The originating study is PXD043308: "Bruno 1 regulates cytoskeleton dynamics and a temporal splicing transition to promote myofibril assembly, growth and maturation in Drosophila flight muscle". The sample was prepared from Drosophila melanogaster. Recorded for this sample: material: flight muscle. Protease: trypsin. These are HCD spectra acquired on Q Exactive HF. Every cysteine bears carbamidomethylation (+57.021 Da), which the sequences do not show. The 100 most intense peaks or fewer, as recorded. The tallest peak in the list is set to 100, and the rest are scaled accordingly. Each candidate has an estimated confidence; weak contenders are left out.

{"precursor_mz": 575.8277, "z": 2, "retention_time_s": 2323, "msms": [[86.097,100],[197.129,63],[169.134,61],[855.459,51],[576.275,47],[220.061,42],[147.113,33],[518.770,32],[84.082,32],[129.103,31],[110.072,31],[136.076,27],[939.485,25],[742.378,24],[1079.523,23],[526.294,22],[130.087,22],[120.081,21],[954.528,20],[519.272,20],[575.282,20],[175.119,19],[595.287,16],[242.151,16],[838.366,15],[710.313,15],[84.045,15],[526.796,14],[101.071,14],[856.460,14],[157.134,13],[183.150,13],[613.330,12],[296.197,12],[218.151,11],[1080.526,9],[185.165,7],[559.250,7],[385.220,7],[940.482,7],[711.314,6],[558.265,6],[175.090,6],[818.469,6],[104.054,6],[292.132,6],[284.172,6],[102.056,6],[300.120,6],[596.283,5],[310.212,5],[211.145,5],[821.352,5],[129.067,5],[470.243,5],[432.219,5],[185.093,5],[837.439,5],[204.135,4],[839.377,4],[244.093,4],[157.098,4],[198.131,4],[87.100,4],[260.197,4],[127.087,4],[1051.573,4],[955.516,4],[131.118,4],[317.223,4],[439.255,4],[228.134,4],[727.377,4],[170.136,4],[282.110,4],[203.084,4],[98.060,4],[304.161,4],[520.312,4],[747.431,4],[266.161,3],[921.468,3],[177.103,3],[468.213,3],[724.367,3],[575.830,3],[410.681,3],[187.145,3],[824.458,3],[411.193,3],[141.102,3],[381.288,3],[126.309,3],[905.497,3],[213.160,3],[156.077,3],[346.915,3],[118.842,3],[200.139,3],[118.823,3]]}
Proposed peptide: VPVIEVETHK [very strong]
Bonds covered: 8 of 9 | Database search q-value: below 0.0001 | Protein match: Dynein heavy chain, cytoplasmic (Dhc64C, P37276) | Neutral mass: 1149.641 Da
Assigned peaks: imm E-H2O = 84.045, imm K-NH3 = 84.082, imm L/I = 86.097, imm L/I M+1 = 87.100, imm E = 102.056, imm H = 110.072, y1-H2O = 129.103, y1-NH3 = 130.087, y1 = 147.113, a2 = 169.134, a2 M+1 = 170.136, internal VI-CO = 185.165, b2 = 197.129, b2 M+1 = 198.131, internal VI = 213.160, y2-H2O = 266.161, y2 = 284.172, b3 = 296.197, internal PVI = 310.212, y3 = 385.220, internal PVIE = 439.255, b5-H2O = 520.312, y9 2+ = 526.294, y9 2+ M+1 = 526.796, precursor 2+ = 575.830, y5 = 613.330, y6-H2O = 724.367, y6 = 742.378, y7 = 855.459, y7 M+1 = 856.460, y8 = 954.528, y9 = 1051.573